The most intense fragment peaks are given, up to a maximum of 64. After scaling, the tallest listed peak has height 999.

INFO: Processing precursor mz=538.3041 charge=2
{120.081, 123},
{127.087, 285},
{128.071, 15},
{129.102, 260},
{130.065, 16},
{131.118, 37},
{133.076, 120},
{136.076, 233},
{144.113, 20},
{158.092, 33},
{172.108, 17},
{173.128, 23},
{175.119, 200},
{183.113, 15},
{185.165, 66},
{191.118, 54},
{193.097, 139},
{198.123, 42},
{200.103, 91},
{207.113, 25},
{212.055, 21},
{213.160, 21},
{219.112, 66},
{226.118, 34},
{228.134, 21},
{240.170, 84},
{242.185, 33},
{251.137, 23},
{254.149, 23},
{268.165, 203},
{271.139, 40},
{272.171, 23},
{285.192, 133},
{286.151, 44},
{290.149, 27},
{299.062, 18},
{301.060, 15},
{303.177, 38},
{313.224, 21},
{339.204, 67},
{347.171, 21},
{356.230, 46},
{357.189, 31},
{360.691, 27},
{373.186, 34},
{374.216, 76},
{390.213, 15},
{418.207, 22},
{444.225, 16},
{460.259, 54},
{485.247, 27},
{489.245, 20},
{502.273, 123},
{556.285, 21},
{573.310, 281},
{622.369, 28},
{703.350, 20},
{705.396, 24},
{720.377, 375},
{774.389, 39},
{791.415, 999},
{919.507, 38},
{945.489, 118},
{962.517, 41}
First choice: IK[Carbamyl]AFAQAQR
Confidence: fairly confident, 85%
Runners-up: none
Chemical formula: C47H78N16O13 | Precursor mass error: +0.2 ppm | Share of listed intensity explained: 65% | Bond coverage: 8 of 8 | Protein's organism: Salpingoeca rosetta | Order not shown by the fragments: none
Identified fragments:
175.119: y1
303.177: y2
374.216: y3
502.273: y4
573.310: y5
720.377: y6
360.691: y6^2+
791.415: y7
962.517: y8
285.192: b2
356.230: b3
158.092: y1-NH3
286.151: y2-NH3
357.189: y3-NH3
485.247: y4-NH3
556.285: y5-NH3
703.350: y6-NH3
774.389: y7-NH3
945.489: y8-NH3
268.165: b2-NH3
339.204: b3-NH3
172.108: int. AQ-CO
191.118: int. AF-CO
200.103: int. AQ
219.112: int. AF
271.139: int. AQA
290.149: int. AFA
347.171: int. FAQ
390.213: int. K[Carbamyl]AF
418.207: int. AFAQ
120.081: imm. F

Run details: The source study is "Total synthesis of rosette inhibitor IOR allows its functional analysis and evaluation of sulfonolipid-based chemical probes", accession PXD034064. Peptides were generated by digestion with trypsin.